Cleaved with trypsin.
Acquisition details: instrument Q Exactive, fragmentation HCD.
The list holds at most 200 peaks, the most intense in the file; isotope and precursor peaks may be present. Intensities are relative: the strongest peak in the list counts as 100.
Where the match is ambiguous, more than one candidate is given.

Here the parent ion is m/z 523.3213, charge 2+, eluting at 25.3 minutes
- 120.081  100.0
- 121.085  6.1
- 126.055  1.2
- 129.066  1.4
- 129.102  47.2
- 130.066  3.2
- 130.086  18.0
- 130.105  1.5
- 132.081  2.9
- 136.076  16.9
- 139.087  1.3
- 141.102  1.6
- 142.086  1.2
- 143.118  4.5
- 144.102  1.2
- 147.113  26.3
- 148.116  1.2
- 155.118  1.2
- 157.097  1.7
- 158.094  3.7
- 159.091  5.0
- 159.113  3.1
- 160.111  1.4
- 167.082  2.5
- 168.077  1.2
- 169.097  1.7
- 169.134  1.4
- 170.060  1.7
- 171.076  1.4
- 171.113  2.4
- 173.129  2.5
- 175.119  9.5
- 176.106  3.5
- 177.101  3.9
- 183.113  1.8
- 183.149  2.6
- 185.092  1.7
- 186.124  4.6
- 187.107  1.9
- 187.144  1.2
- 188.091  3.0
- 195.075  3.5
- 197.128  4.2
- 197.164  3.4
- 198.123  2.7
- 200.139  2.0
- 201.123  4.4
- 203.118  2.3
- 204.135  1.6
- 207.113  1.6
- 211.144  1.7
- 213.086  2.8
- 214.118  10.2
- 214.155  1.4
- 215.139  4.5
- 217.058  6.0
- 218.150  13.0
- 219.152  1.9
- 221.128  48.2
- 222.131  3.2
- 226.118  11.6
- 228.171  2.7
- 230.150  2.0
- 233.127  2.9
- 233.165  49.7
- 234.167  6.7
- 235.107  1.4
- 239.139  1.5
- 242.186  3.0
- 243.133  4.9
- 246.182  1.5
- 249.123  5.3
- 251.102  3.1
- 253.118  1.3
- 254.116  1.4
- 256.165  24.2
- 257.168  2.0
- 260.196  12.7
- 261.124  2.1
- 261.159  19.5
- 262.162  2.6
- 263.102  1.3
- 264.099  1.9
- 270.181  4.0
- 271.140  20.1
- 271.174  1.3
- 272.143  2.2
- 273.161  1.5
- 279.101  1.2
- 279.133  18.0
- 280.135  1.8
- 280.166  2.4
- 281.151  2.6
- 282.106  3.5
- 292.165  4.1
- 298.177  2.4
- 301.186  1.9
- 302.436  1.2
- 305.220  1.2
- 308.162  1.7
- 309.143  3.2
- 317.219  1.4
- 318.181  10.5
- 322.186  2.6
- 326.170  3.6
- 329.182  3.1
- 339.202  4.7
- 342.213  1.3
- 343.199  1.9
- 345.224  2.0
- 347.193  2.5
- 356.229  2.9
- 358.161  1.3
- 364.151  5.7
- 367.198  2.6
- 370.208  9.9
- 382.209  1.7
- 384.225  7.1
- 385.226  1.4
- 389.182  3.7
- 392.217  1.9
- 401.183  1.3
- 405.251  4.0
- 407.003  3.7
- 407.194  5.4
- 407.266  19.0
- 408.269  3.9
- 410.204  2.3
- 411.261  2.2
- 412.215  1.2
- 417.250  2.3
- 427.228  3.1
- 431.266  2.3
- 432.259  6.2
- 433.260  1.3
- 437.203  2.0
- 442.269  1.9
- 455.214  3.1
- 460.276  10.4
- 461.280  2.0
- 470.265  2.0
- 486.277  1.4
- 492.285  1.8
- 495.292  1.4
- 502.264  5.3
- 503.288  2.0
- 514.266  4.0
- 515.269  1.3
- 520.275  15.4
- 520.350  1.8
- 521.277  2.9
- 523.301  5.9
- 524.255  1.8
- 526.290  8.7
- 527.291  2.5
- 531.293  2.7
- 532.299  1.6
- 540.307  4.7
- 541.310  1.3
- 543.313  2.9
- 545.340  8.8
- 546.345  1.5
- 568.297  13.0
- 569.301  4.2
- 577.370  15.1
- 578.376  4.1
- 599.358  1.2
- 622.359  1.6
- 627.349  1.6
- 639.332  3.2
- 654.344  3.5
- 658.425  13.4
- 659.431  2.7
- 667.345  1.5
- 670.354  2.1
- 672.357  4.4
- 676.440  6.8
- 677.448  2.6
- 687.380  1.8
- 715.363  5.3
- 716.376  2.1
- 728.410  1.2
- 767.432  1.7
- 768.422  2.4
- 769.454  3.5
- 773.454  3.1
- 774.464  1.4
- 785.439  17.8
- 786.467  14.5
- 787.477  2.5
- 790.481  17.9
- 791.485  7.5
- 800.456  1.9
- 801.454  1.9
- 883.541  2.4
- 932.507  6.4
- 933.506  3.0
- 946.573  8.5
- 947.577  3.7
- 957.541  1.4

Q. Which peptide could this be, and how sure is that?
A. VK(fo)NVGIFLK (0.90)

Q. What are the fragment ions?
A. F immonium 120.081, F immonium 13C 121.085, y1-H2O 129.102, y1-NH3 130.086, y1-H2O 13C 130.105, y1 147.113, y1 13C 148.116, a2 228.171, b2-NH3 239.139, y2-H2O 242.186, b2 256.165, b2 13C 257.168, y2 260.196, int VGI 270.181, int NVG 271.140, int NVG 13C 272.143, int GIF 318.181, a3 342.213, b3 370.208, int NVGI 384.225, int NVGI 13C 385.226, y3 407.266, y3 13C 408.269, int VGIF 417.250, int K(fo)NVG 427.228, int GIFL 431.266, y4 520.350, y5 577.370, y5 13C 578.376, b6-NH3 622.359, y6 676.440, y6 13C 677.448, y7-NH3 773.454, y7-NH3 13C 774.464, y7 790.481, y7 13C 791.485, y8 946.573, y8 13C 947.577

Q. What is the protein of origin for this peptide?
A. FACT complex subunit SPT16 (Supt16h, Q920B9), residues 425 to 433; it is shared, with other genes numbering 1.